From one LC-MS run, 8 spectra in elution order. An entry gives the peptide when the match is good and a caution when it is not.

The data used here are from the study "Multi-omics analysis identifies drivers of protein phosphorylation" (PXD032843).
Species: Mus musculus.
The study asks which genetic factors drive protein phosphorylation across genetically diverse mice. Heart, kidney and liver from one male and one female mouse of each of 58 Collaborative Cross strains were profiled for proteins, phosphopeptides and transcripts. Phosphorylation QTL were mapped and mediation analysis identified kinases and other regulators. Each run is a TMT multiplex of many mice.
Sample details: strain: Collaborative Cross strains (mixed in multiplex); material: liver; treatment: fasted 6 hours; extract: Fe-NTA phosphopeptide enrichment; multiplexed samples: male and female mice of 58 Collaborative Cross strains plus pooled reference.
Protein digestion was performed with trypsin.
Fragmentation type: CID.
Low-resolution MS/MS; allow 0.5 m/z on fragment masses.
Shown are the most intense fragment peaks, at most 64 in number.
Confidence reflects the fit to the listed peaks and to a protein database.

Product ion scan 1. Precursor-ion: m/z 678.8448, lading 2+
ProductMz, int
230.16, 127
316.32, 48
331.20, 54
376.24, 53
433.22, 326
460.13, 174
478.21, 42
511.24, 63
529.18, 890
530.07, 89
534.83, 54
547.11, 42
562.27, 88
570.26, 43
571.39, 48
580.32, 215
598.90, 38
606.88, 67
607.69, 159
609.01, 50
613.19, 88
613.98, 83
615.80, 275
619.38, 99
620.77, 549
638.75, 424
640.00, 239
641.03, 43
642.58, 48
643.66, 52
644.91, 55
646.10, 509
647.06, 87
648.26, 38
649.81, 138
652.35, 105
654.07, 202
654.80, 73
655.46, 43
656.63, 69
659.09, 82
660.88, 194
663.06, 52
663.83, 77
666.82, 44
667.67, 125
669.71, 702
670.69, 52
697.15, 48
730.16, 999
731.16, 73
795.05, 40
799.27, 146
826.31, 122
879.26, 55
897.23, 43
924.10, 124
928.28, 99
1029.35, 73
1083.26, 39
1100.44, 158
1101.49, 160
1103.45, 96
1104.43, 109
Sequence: (+229.16)-TES(+79.97)PAEGK(+229.16)
Estimated confidence: confident, 98%
Fragment assignments:
331.20 b1
376.24 y1
433.22 y2
460.13 b2
529.18 b3-H3PO4
530.07 b3-H3PO4 iso1
562.27 y3
609.01 b3-H2O
669.71 prec-H2O^2
697.15 b5-H3PO4
730.16 y5
731.16 y5 iso1
795.05 b5
799.27 y6-H3PO4
826.31 b6-H3PO4
879.26 y6-H2O
897.23 y6
924.10 b6
928.28 y7-H3PO4

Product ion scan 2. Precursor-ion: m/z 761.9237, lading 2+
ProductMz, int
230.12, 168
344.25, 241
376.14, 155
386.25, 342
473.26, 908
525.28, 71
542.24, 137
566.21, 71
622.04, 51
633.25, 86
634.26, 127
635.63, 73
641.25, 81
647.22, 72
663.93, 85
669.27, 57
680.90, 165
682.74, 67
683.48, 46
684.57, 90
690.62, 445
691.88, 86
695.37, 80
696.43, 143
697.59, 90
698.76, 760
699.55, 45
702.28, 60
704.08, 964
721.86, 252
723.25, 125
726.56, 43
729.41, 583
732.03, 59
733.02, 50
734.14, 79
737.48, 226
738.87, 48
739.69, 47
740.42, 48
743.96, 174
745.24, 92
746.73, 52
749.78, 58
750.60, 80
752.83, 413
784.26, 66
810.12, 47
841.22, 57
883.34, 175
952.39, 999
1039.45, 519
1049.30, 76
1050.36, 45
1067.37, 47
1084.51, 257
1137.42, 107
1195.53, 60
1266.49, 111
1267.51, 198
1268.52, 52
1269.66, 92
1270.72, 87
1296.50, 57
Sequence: (+229.16)-RPTEAVS(+79.97)PK(+229.16)
Estimated confidence: fairly confident, 95%
Fragment assignments:
376.14 y1
386.25 b1
473.26 y2
525.28 b8-H3PO4^2
542.24 y3-H3PO4
566.21 b3-H2O
641.25 y4-H3PO4
695.37 b4-H2O
752.83 prec-H2O^2
784.26 b5
883.34 b6
952.39 b7-H3PO4
1039.45 y8-H3PO4
1050.36 b7
1137.42 y8

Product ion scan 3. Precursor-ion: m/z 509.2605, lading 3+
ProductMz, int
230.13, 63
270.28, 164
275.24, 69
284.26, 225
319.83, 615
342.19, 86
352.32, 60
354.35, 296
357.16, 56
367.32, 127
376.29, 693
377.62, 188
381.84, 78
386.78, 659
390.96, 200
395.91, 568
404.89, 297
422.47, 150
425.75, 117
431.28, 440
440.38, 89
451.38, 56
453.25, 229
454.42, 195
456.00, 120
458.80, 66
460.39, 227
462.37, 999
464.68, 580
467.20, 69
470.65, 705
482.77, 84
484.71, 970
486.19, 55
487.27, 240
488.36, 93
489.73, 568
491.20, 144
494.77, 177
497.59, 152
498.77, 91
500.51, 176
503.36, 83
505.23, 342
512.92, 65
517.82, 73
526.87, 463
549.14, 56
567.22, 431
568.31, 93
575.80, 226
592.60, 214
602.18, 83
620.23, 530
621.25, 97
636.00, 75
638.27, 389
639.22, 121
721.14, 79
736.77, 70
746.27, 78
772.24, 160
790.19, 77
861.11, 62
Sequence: (+229.16)-HSLAS(+79.97)TDEK(+229.16)
Estimated confidence: fairly confident, 85%
Could also be: (+229.16)-HSLAST(+79.97)DEK(+229.16) (doubtful, 15%)
Same sequence; the site is what is uncertain.
Fragment assignments for the first candidate:
284.26 b3^2
319.83 b4^2
354.35 b5-H3PO4^2
376.29 y1
404.89 b6-H3PO4^2
431.28 y6-H3PO4^2
462.37 b7-H3PO4^2
487.27 y2-H2O
488.36 y2-H2O iso1
503.36 prec-H2O^3
505.23 y2
526.87 b8-H3PO4^2
567.22 b3
568.31 b3 iso1
575.80 b8^2
620.23 y3
621.25 y3 iso1
638.27 b4
639.22 b4 iso1

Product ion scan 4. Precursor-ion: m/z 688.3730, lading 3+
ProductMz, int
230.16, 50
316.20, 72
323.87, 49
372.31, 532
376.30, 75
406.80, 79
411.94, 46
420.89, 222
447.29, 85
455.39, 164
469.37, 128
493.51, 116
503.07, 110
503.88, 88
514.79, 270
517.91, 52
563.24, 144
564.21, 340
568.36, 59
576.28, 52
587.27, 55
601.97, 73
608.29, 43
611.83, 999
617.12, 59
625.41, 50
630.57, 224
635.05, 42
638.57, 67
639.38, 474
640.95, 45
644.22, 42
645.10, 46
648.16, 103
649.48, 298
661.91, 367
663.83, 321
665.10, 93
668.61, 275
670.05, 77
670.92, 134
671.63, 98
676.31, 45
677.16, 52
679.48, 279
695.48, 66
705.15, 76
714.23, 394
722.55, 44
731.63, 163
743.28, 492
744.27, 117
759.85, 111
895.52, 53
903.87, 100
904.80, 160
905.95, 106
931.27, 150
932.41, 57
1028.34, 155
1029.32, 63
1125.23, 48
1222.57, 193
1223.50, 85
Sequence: (+229.16)-SK(+229.16)S(+79.97)PPPPEEEAK(+229.16)
Estimated confidence: leaning, 70%
Could also be: (+229.16)-S(+79.97)K(+229.16)SPPPPEEEAK(+229.16) (doubtful, 30%)
Same sequence; the site is what is uncertain.
Fragment assignments for the first candidate:
372.31 b3-H3PO4^2
376.30 y1
420.89 b4-H3PO4^2 or b3^2
447.29 y2
469.37 b5-H3PO4^2
514.79 y7^2
517.91 b6-H3PO4^2
563.24 y8^2
576.28 y3
611.83 y9^2
630.57 b8-H3PO4^2
670.92 b8-H2O^2
705.15 y4
743.28 b3-H3PO4
759.85 b10-H3PO4^2
931.27 y6
932.41 y6 iso1
1028.34 y7
1029.32 y7 iso1
1222.57 y9
1223.50 y9 iso1

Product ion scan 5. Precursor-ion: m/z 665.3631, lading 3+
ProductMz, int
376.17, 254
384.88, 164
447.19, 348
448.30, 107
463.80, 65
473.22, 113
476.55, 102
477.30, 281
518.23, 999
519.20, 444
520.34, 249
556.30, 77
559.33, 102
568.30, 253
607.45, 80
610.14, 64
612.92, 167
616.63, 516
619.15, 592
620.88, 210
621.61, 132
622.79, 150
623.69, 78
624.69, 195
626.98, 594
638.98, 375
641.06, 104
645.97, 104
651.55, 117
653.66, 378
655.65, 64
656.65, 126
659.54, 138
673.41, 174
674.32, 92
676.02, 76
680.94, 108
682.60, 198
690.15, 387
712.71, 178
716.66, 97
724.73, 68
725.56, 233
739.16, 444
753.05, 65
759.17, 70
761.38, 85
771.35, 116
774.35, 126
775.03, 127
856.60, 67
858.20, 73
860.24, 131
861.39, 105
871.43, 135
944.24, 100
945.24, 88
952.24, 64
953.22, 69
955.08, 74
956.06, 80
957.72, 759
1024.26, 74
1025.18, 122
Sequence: (+229.16)-SSS(+79.97)SLLASPSHIAAK(+229.16)
Estimated confidence: tentative, 45%
Could also be: (+229.16)-SS(+79.97)SSLLASPSHIAAK(+229.16) (doubtful, 30%); (+229.16)-S(+79.97)SSSLLASPSHIAAK(+229.16) (doubtful, 15%); (+229.16)-SSSS(+79.97)LLASPSHIAAK(+229.16) (doubtful, 5%)
Same sequence; the site is what is uncertain.
Fragment assignments for the first candidate:
376.17 y1 or a2
384.88 y5^2
447.19 y2
448.30 y2 iso1
473.22 b3-H3PO4 or b8-H3PO4^2
518.23 y3
519.20 y3 iso1
659.54 prec-H2O^3
673.41 b11-H2O^2 or b5-H3PO4
682.60 b11^2
690.15 b12-H3PO4^2
712.71 y12^2
725.56 b13-H3PO4^2
739.16 b12^2
771.35 b5
774.35 b13^2

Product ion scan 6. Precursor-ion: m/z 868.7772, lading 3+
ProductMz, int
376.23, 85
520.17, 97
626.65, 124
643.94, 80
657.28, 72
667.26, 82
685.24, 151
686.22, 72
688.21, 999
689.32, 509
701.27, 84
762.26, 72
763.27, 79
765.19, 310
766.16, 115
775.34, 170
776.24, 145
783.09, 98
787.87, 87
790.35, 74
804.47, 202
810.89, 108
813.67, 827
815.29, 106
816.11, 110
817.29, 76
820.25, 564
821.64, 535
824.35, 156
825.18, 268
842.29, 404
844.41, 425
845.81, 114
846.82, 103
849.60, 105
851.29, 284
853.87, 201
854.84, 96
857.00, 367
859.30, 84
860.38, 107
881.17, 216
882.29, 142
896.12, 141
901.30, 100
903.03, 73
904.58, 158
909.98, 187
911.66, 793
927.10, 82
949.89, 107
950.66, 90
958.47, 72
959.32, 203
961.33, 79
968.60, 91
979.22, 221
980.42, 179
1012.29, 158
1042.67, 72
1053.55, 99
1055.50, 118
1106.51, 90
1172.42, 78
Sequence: (+229.16)-SVS(+79.97)SIPVPQDIMDTHPASGK(+229.16)
Estimated confidence: tentative, 50%
Could also be: (+229.16)-SVSS(+79.97)IPVPQDIMDTHPASGK(+229.16) (doubtful, 35%); (+229.16)-S(+79.97)VSSIPVPQDIMDTHPASGK(+229.16) (doubtful, 15%)
Same sequence; the site is what is uncertain.
Fragment assignments for the first candidate:
376.23 y1
520.17 y3
685.24 b5-H3PO4
686.22 b5-H3PO4 iso1
688.21 y5
689.32 y5 iso1
763.27 y19^3
765.19 y12^2 or b5-H2O
783.09 b5
813.67 y13^2
825.18 y6
881.17 b7-H3PO4 or b14-H2O^2
909.98 b15-H3PO4^2
911.66 y15^2
949.89 b15-H2O^2
958.47 b16-H3PO4^2
961.33 b7-H2O
979.22 b7
1042.67 b17^2
1106.51 b9-H3PO4 or b19-NH3^2
1172.42 y9

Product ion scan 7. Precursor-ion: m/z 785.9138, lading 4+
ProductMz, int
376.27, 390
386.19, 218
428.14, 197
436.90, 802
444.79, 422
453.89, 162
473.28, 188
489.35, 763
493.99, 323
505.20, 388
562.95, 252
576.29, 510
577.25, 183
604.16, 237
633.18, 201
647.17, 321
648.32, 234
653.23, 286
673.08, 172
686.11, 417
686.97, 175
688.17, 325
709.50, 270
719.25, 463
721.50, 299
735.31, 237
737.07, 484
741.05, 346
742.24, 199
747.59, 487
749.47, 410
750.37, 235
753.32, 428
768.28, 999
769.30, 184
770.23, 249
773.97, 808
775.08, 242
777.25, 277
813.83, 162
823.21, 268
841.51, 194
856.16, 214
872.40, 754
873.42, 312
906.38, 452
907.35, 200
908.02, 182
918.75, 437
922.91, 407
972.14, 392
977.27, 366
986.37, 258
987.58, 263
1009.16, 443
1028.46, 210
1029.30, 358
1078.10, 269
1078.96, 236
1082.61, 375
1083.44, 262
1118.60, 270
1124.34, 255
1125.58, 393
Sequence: (+229.16)-SSGTASSVAFT(+79.97)PLQGLEIVNPQAAEK(+229.16)
Estimated confidence: fairly confident, 95%
Fragment assignments:
376.27 y1
386.19 b2-H2O
505.20 y2
576.29 y3
577.25 y3 iso1
633.18 b5
647.17 y4
709.50 b13-H3PO4^2
749.47 b13-H2O^2 or y12^2
872.40 y6
873.42 y6 iso1
906.38 b8
918.75 y15^2
922.91 b17-H3PO4^2
972.14 b17^2
986.37 y7
1009.16 y16^2
1028.46 b18^2
1078.10 b19^2
1082.61 y17^2

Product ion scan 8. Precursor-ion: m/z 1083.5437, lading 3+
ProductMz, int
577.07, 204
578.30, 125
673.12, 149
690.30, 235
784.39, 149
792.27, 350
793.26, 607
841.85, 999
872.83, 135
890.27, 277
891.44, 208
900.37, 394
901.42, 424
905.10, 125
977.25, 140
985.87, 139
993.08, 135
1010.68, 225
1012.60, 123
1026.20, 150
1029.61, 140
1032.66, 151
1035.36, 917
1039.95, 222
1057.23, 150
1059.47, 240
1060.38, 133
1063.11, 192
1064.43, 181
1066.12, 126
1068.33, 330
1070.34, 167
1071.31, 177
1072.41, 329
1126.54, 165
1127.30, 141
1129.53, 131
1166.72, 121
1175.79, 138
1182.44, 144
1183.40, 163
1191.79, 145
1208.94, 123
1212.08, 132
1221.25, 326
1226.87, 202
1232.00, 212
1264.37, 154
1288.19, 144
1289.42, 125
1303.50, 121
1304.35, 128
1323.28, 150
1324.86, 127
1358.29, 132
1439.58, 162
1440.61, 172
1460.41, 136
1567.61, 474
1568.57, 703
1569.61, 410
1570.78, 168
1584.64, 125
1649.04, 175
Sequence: (+229.16)-YVWLVYEQEQPLS(+79.97)C(+57.02)DEPILSNK(+229.16)
Estimated confidence: fairly confident, 90%
Fragment assignments:
577.07 y3
690.30 y4
792.27 y12-H3PO4^2
793.26 y11^2
841.85 y12^2
890.27 b5
900.37 y6
1035.36 b6-H2O
1182.44 b7
1439.58 b9
1440.61 b9 iso1
1567.61 b10
1584.64 y11